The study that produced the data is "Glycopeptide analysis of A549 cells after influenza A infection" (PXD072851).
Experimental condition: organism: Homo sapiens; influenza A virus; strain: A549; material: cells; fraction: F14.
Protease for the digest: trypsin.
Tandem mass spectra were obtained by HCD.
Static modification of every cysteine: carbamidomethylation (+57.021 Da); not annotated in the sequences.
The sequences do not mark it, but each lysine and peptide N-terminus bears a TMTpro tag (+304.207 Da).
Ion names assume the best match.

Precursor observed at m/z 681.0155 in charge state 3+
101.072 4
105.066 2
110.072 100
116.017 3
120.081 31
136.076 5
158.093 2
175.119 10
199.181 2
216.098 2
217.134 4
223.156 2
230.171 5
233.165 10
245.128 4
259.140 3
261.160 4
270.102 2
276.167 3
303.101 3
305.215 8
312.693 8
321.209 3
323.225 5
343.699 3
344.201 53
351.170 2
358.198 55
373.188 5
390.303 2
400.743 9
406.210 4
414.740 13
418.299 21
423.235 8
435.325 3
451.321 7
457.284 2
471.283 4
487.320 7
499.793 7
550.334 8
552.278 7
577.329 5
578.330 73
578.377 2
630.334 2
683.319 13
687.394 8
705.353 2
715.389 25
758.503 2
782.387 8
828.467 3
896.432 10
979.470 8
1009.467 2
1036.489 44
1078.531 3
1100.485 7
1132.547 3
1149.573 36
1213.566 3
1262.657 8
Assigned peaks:
175.12: y1 +R
276.17: y2 +T
423.24: y3 +F
552.28: y4 +E
683.32: y5 +M
782.39: y6 +V
896.43: y7 +N
1100.49: y9 +GM[+15.9949]
1213.57: y10 +L
418.30: b1 +L
578.33: b2 +C
715.39: b3 +H
358.20: b3^2
828.47: b4 +L
414.74: b4^2
471.28: b5^2 +L
499.79: b6^2 +G
630.33: b8^2 +M[+15.9949]N
158.09: y1-NH3
259.14: y2-NH3
406.21: y3-NH3
979.47: y8-CH4SO
1036.49: y9-CH4SO
1149.57: y10-CH4SO
1262.66: y11-CH4SO
390.30: a1
550.33: a2
687.39: a3
110.07: immonium H
120.08: immonium F
305.22: cleaved tag
Assignment: LCHLLGM[+15.9949]NVMEFTR
Reliability: 99%
Alternative assignments: n/a
PTMs: oxidation on M7
Formula: C82[13C]7H146N22[15N]2O24S3
Monoisotopic mass: 2040.0279 Da
Share of listed intensity explained: 75%
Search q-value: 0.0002
Organism: Homo sapiens
Precursor neutral mass: 2040.025 Da